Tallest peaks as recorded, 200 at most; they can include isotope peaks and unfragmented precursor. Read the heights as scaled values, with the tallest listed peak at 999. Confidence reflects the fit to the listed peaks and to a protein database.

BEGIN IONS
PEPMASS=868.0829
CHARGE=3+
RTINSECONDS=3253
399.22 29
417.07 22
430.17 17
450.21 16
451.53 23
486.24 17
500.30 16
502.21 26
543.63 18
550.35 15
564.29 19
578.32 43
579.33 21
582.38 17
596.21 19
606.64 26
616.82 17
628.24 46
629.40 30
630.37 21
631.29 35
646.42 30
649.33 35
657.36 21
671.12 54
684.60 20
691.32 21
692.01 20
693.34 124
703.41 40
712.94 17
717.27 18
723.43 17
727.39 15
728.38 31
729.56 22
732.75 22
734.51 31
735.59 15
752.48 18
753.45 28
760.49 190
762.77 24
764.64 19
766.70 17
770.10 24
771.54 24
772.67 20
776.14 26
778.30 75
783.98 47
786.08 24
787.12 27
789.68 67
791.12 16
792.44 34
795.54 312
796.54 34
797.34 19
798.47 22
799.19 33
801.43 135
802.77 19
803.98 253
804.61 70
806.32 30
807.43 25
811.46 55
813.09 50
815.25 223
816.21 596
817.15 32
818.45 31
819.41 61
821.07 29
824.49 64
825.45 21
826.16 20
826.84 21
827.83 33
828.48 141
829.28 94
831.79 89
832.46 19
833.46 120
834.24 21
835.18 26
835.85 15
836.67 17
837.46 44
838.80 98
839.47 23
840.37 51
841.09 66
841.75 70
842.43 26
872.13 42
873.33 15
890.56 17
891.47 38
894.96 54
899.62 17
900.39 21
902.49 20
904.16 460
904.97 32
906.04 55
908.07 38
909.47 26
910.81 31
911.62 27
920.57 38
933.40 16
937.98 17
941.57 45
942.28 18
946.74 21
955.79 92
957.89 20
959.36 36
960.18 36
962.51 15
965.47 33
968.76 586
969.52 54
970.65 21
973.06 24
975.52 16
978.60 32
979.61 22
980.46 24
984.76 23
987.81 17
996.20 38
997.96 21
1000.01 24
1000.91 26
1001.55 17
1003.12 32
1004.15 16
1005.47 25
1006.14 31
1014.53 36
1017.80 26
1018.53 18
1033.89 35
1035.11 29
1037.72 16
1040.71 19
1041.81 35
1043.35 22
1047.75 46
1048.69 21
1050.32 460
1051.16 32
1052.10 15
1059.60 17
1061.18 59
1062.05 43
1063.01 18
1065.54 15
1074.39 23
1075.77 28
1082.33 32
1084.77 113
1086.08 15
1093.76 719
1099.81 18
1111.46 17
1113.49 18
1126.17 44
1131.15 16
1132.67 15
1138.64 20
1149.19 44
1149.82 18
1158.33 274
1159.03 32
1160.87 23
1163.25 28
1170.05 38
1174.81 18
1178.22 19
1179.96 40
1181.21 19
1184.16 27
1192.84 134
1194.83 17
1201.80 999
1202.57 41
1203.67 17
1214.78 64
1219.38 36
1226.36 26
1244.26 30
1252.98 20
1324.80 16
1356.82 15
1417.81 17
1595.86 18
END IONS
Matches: {"SLSESYELSSDLQDKQVEM(+15.99)LER": "99%"}
Modifications: oxidation on M19
Theoretical neutral mass: 2601.2116 Da
Matched intensity: 42%
Bonds covered: 11 of 21
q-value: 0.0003
Peak labels:
693.34 → y5
792.44 → y6
920.57 → y7
760.49 → y12++
803.98 → y13++
904.16 → y15++
968.76 → y16++
1050.32 → y17++
1158.33 → y19++
1201.80 → y20++
801.43 → y20+++
909.47 → b8
955.79 → b17++
1192.84 → y20-H2O++
838.80 → y14-H2O++ or y14-NH3++
1084.77 → b19-H2O++ or y18-H2O++
1093.76 → y18++ or b19++

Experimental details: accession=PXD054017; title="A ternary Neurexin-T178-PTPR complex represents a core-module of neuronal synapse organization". The study's record names Mus musculus and Rattus norvegicus. Sample details: material: brain membrane fraction; treatment: affinity purification with anti-CAC1E; method: Orbitrap Elite, CID top10. The digesting enzyme was trypsin. The fragmentation method was CID. Fragment m/z values are accurate only to about 0.5.